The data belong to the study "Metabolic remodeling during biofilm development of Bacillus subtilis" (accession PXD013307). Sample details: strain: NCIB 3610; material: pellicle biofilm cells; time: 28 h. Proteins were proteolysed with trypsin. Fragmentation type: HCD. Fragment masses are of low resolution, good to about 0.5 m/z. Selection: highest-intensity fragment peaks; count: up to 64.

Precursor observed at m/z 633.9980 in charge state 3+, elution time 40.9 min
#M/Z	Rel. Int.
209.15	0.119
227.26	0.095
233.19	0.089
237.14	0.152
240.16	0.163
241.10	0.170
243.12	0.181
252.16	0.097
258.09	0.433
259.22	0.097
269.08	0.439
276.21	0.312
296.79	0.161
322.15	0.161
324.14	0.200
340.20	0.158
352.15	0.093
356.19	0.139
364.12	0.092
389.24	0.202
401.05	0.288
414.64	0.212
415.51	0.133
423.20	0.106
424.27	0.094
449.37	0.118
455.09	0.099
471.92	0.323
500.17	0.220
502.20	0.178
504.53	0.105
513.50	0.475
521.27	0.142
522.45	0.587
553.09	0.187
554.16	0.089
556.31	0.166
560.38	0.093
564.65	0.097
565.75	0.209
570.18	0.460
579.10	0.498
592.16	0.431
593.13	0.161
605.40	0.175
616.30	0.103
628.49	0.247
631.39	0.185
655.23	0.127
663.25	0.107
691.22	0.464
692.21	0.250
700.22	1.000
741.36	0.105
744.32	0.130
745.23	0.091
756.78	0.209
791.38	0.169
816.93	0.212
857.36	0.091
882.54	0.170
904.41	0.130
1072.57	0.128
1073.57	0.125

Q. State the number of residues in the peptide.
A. The peptide is 16 residues long.

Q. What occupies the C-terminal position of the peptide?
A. K, lysine.

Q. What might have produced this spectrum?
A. HMAHDVHNTLLEIIEK [near certain]

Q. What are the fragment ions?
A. y2 (276.21), y3 (389.24), y4 (502.20), y5 (631.39), y6 (744.32), y9 (1072.57), y10 2+ (605.40), y14 2+ (816.93), b2 (269.08), b3 (340.20), b5 (592.16), b5 2+ (296.79), b6 (691.22), b7 2+ (414.64), b8 2+ (471.92), b9 2+ (522.45), b10 2+ (579.10), b12 2+ (700.22), y2-H2O (258.09), b3-H2O (322.15), a2 (241.10), a6 (663.25), b5 isotope (593.13), b6 isotope (692.21)

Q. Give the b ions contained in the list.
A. b2, b3, b5, b6, b7, b8, b9, b10 and b12.

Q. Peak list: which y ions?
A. y2, y3, y4, y5, y6, y9, y10 and y14.

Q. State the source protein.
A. Sulfite reductase [NADPH] flavoprotein alpha-component (cysJ, O32214), residues 563 to 578.